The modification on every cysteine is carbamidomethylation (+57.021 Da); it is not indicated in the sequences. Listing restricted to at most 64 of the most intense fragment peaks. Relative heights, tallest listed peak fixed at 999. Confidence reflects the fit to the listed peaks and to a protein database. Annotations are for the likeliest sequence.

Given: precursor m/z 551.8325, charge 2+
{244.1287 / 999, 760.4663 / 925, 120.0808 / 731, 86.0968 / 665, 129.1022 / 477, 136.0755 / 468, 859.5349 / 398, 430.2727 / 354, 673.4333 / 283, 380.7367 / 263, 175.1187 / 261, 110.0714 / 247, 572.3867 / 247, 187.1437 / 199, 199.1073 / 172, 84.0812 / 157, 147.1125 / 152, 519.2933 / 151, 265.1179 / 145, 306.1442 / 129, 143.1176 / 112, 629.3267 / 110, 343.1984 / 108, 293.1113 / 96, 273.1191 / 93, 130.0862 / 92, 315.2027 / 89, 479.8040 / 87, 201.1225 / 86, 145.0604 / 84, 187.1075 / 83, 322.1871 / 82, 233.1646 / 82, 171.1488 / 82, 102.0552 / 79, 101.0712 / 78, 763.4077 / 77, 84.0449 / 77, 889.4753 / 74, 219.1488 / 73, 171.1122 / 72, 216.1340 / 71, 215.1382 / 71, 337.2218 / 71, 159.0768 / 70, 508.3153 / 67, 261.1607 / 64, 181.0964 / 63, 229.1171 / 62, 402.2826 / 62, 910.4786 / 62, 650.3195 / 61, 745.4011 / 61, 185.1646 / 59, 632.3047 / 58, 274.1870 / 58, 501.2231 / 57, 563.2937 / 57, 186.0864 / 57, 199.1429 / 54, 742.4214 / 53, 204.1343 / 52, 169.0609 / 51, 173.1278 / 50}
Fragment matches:
175.1187,y1
274.1870,y2
402.2826,y3
572.3867,y5
673.4333,y6
337.2218,y6^2
760.4663,y7
380.7367,y7^2
859.5349,y8
430.2727,y8^2
479.8040,y9^2
508.3153,y10^2
145.0604,b2
244.1287,b3
343.1984,b4
216.1340,a3
315.2027,a4
143.1176,int. GL-CO
159.0768,int. TG
171.1122,int. GL
171.1488,int. VV-CO
187.1075,int. VS
199.1429,int. VV
84.0812,imm(K-NH3)
86.0968,imm(L/I)
Peptide matches: {"SGVVSTGLKVR": "firm, 99%"}
PTMs: none; Molecular formula: C47H87N15O15; Theoretical neutral mass: 1101.6506 Da; Precursor error: -0.1 ppm; Share of listed intensity explained: 54%; Backbone bonds with an ion: 9 of 10; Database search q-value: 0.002; Protein: Elongation factor 2 (Eef2, P58252); Location: 418-428; Measured neutral mass: 1101.650 Da; Order not shown by the fragments: G7-L8

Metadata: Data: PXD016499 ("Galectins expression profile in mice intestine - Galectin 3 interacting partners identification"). Taxonomy: Mus musculus. Sample details: strain: C57BL/6; material: jejunum enterocytes. Cleavage enzyme: trypsin. Fragmentation mode: HCD.